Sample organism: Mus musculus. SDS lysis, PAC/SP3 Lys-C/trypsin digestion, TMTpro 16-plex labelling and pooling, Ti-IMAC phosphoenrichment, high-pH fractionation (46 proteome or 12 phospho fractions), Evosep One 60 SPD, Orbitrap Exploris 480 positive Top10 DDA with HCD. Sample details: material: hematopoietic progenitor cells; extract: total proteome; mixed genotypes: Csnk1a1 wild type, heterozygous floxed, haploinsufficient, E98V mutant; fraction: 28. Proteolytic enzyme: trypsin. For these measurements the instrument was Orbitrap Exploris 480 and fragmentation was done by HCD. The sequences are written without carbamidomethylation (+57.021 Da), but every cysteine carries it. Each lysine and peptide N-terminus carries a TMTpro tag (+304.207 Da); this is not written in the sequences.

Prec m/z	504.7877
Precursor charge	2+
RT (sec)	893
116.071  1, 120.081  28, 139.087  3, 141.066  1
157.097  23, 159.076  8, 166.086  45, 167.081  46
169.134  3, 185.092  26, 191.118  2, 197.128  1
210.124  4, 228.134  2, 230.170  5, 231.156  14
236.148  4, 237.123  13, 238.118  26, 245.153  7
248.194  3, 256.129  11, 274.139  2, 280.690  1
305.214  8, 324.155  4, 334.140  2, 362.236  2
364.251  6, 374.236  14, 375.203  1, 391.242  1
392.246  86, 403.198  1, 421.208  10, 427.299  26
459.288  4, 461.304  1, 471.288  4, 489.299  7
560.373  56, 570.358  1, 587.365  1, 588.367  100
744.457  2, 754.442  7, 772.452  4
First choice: SPVPSAF
ID confidence: 99%
Other possibilities: none
Modified residues: only the fixed ones
Mass error: -0.4 ppm
Share of listed intensity explained: 84%
Organism: Mus musculus
Observed mass: 1007.561 Da
Specificity: one end was not made by the enzyme
Order not fixed by the main ion series: none
Assignments: 588.367 is b3 | 392.246 is b1 | 560.373 is a3 | 167.081 is int. PS-H2O | 166.086 is y1 | 120.081 is Imm-F | 185.092 is int. PS | 238.118 is int. PSA-H2O | 157.097 is int. PS-CO | 237.123 is y2 | 256.129 is int. PSA | 421.208 is y4 | 159.076 is int. SA | 305.214 is intact tag | 489.299 is b2 | 754.442 is b5-H2O | 364.251 is a1 | 772.452 is b5 | 324.155 is y3 | 471.288 is b2-H2O | 169.134 is int. PV-CO | 744.457 is a5 | 403.198 is y4-H2O | 197.128 is int. PV | 570.358 is b3-H2O | 461.304 is a2 | 141.066 is int. SA-H2O